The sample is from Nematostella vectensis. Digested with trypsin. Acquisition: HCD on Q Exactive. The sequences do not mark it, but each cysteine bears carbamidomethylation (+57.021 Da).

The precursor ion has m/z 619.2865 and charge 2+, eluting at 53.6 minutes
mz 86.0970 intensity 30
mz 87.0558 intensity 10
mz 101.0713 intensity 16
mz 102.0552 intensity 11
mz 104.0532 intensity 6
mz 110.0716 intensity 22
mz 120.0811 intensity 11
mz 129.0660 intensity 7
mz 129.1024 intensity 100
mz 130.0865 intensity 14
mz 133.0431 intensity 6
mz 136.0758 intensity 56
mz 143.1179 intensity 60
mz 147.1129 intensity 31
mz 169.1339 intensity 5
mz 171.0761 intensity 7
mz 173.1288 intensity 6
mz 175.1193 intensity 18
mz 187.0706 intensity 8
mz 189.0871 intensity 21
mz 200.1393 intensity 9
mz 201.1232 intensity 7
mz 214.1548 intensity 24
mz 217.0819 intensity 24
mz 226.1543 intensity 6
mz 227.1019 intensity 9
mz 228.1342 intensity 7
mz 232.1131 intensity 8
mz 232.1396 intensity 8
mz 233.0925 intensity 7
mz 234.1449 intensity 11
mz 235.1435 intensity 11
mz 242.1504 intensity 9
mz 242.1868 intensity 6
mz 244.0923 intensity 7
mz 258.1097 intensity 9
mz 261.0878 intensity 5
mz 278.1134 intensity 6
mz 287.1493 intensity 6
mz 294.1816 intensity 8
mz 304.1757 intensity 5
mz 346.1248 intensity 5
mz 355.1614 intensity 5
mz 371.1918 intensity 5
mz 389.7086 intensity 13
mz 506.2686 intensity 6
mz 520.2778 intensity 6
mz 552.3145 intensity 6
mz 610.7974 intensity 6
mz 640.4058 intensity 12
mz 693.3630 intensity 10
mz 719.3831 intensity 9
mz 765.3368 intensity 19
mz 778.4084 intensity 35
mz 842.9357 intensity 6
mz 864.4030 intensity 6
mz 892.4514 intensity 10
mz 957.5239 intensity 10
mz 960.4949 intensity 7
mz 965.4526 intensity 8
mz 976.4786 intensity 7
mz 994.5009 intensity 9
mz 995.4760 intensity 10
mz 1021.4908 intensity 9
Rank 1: SEENPELTYR - confident, 99%
Modified residues: none
Molecular formula: C52H80N14O21
Calculated monoisotopic mass: 1236.5622 Da
Cleavages seen: 5 of 9
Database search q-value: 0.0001
Taxon: Nematostella vectensis
Order not shown by the fragments: S1-E2, P5-E6, L7-Y9
Ion assignments: 86.0970 imm. L/I; 87.0558 imm. N; 102.0552 imm. E; 136.0758 imm. Y; 175.1193 y1; 189.0871 a2; 217.0819 b2; 346.1248 b3; 389.7086 y6^2+; 552.3145 y4; 778.4084 y6; 892.4514 y7; 1021.4908 y8